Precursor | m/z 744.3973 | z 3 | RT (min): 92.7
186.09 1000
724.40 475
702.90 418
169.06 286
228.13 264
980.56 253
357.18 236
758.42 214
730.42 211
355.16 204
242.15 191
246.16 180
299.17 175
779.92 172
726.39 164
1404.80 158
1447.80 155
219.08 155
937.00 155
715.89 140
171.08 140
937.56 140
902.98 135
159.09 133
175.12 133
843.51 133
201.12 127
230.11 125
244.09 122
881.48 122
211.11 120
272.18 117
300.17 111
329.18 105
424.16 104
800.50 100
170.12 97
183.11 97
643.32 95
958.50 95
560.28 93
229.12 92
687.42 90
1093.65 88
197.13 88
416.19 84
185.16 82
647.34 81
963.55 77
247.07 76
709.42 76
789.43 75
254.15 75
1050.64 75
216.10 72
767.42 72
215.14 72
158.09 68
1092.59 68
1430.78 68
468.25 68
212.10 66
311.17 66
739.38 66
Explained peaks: 175.12 y1 +R; 246.16 y2 +A; 730.42 y6; 843.51 y7 +L; 980.56 y8 +H; 1093.65 y9 +I; 1447.80 y12 +PEQ; 724.40 y12^2; 902.98 y15^2 +DIE; 186.09 b2 +GQ; 299.17 b3 +I; 963.55 y8-NH3; 1430.78 y12-NH3; 715.89 y12-NH3^2; 779.92 y13-H2O^2; 958.50 y16-NH3^2; 169.06 b2-NH3; 158.09 a2; 201.12 int. DI-CO; 216.10 int. QD-CO; 229.12 int. DI; 242.15 int. QI; 244.09 int. QD; 355.16 int. PEQ; 357.18 int. IQD; 468.25 int. PEQI
Interpretation: GQIQDIEPEQIHLAIK(+43.01)EAR - 80%

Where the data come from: Protease for the digest: trypsin. The instrument was Q Exactive HF, and the fragmentation method was HCD.